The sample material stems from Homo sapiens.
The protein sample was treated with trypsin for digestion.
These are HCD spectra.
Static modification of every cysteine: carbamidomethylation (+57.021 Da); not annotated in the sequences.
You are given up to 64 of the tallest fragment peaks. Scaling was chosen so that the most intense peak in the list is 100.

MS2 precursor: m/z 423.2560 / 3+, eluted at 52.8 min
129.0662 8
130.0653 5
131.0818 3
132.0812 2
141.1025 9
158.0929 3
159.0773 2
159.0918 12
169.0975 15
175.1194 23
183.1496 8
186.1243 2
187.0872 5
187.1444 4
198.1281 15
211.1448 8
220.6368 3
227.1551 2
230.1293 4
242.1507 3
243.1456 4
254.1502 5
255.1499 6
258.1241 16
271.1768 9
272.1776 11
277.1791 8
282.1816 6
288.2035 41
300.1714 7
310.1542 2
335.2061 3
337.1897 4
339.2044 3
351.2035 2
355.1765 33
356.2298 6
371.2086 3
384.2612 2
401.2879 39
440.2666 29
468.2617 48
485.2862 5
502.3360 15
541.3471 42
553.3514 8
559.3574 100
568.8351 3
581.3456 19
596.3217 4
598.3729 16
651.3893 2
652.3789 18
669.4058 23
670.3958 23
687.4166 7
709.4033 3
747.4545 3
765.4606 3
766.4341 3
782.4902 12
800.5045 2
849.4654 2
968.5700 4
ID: IPAWLQGTLLR [secure]
Chemical formula: C60H98N16O14
Theoretical neutral mass: 1266.7448 Da
Precursor mass error: +1.0 ppm
Cleavages seen: 9 of 10
Neutral mass: 1266.746 Da
Residues whose order the peaks leave open: I1-P2
Labelled peaks: 131.0818 = internal-GT-CO, 141.1025 = internal-PA-CO, 158.0929 = y1-NH3, 159.0773 = internal-GT, 159.0918 = imm W, 169.0975 = internal-PA, 175.1194 = y1, 183.1496 = a2, 211.1448 = b2, 230.1293 = internal-AW-CO, 242.1507 = internal-LQ, 258.1241 = internal-AW, 271.1768 = y2-NH3, 272.1776 = internal-WL-CO, 282.1816 = b3, 288.2035 = y2, 300.1714 = internal-WL, 335.2061 = y6-H2O++, 355.1765 = internal-PAW, 371.2086 = internal-AWL, 384.2612 = y3-NH3, 401.2879 = y3, 440.2666 = a4, 468.2617 = b4, 502.3360 = y4, 541.3471 = y5-H2O, 553.3514 = a5, 559.3574 = y5, 568.8351 = y10-H2O++, 581.3456 = b5, 596.3217 = internal-PAWLQ, 669.4058 = y6-H2O, 670.3958 = y6-NH3, 687.4166 = y6, 709.4033 = b6, 782.4902 = y7-H2O, 800.5045 = y7, 849.4654 = b8-H2O, 968.5700 = y8-H2O